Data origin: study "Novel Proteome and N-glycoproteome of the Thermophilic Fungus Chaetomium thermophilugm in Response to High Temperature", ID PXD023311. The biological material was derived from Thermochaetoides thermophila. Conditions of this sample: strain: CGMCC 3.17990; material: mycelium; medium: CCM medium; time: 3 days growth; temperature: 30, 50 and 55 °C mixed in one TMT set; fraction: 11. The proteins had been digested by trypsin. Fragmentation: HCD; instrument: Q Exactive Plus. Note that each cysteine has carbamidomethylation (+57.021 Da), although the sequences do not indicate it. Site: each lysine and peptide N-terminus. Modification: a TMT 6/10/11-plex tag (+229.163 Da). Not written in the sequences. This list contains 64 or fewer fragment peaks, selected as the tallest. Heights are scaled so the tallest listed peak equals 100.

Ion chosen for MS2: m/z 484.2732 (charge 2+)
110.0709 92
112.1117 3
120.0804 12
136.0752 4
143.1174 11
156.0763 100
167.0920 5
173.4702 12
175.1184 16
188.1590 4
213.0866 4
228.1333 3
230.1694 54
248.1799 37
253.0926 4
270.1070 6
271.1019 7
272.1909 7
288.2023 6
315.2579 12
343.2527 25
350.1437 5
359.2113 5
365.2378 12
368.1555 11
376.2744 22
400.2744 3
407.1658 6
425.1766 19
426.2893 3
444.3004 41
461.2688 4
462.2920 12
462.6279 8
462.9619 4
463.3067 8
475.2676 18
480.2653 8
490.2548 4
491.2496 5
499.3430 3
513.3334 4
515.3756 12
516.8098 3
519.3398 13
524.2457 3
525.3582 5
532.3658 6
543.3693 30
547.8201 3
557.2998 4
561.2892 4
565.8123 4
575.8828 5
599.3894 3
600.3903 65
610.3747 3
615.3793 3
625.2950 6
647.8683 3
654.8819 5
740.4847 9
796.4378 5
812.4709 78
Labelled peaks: 156.0763: y1 +H; 271.1019: y2 +D; 368.1555: y3 +P; 425.1766: y4 +G; 524.2457: y5 +V; 625.2950: y6 +T; 343.2527: b1 +I; 444.3004: b2 +T; 543.3693: b3 +V; 600.3903: b4 +G; 812.4709: b6 +PD; 253.0926: y2-18; 350.1437: y3-18; 407.1658: y4-18; 426.2893: b2-18; 525.3582: b3-18; 315.2579: a1; 515.3756: a3; 475.2676: parent-18^2; 213.0866: PD internal; 270.1070: GPD internal; 110.0709: immonium H; 230.1694: tag ion
Putative IDs:
- ITVGPDH (confident)
Elemental formula: C40[13C]4H71N10[15N]O13 | Calculated monoisotopic mass: 966.5337 Da | Bonds covered: 6 of 6 | Protein: Putative FAD binding protein (CTHT_0046740, G0S9Q6) | Residues: 220-226 | Organism: Chaetomium thermophilum | Residues whose order the peaks leave open: none